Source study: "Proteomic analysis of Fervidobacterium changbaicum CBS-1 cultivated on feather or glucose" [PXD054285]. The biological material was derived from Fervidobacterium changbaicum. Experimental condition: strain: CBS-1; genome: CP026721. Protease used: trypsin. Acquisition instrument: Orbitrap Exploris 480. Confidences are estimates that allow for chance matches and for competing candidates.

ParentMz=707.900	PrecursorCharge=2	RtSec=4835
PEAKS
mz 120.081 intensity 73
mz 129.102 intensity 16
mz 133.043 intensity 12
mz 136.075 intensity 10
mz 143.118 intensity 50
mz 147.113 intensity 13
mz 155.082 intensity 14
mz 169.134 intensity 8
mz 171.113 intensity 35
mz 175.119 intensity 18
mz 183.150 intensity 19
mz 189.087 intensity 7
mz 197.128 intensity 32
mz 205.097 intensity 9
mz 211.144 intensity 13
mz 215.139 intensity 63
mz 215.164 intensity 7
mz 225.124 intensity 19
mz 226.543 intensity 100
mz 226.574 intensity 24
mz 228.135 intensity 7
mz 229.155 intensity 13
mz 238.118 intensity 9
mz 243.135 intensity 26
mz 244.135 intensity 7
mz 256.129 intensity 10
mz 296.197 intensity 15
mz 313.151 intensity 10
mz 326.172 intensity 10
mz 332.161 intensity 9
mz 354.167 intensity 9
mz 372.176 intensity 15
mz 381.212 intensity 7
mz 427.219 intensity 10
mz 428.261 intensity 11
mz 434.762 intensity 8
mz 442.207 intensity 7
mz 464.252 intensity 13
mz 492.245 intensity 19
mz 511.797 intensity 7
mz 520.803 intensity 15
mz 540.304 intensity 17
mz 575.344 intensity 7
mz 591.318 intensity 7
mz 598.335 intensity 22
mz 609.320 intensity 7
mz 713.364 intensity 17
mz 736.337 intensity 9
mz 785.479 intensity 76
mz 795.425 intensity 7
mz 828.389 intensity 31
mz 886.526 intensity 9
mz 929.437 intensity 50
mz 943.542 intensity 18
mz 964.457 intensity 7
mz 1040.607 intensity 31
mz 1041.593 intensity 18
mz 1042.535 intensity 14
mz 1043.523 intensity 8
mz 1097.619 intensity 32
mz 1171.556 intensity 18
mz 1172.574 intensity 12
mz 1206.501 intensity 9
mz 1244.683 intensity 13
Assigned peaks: 147.113 = y1+ +K; 575.344 = y5+; 785.479 = y7+ +PI; 886.526 = y8+ +T; 943.542 = y9+ +G; 1040.607 = y10+ +P; 520.803 = y10++; 1097.619 = y11+ +G; 1244.683 = y12+ +F; 171.113 = b2+ +AV; 129.102 = y1-H2O+; 229.155 = y2-NH3+; 434.762 = y8-H2O++; 511.797 = y10-H2O++; 540.304 = y11-H2O++; 143.118 = a2+; 238.118 = PGT-H2O internal; 256.129 = PGT internal; 313.151 = GPGT internal; 427.219 = PISE internal; 120.081 = F immonium
Suggested sequence: AVFGPGTPISEIVK
Conf.: 0.99
PTMs: none
Monoisotopic mass: 1413.7868 Da
Matched intensity: 39%
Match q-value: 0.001
Peptide ends: one end was not made by the enzyme
Order not fixed by the main ion series: A1-V2, P8-I9, S10-V13